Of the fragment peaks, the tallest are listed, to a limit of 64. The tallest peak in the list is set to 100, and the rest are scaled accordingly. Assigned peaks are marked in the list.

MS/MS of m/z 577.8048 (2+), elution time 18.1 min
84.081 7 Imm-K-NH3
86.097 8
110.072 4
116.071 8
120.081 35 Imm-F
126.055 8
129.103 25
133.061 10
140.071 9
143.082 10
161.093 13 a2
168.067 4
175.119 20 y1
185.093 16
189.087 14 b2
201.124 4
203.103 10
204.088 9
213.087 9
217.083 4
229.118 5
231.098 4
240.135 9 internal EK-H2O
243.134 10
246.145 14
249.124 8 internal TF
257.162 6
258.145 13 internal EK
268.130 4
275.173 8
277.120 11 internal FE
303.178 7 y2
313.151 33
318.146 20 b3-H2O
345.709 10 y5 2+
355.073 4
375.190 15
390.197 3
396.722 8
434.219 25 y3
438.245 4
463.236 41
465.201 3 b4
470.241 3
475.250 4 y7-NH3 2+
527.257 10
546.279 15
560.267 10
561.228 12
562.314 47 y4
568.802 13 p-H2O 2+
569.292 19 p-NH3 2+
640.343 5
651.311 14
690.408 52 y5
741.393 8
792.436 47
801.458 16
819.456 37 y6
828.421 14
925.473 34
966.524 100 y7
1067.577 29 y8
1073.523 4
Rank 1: STFEKKMQR (prob. 0.99)
Mods: none
Molecular formula: C49H83N15O15S
Theoretical neutral mass: 1153.5914 Da
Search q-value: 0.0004
Protein's organism: Homo sapiens
Residues whose order the peaks leave open: none

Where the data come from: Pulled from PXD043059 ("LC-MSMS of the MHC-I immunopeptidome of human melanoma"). Source organism: Homo sapiens. Sample conditions: extract: MHC class I immunoprecipitated peptides. These peptides were analyzed without prior protease digestion. Source instrument: orbitrap.